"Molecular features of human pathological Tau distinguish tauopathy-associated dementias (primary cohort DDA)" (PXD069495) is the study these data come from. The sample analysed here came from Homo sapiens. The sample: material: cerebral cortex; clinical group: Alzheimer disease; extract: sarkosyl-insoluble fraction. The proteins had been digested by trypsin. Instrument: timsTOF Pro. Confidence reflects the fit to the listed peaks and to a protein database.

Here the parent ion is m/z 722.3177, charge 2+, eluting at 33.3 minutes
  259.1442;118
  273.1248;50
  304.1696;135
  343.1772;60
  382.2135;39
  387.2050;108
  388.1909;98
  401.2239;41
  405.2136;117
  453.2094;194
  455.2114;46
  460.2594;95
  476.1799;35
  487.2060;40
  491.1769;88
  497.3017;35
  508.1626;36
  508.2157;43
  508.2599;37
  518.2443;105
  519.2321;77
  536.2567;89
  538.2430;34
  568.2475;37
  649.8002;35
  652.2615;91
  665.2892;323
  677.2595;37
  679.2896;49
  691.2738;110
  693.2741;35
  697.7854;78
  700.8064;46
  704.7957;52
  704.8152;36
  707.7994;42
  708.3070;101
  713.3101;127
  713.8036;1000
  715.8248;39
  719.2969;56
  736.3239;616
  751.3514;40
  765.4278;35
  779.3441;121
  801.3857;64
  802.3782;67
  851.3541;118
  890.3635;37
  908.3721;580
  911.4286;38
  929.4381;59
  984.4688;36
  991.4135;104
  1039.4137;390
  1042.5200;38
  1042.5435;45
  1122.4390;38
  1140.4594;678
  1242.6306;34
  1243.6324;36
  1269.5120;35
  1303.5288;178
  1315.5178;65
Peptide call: none found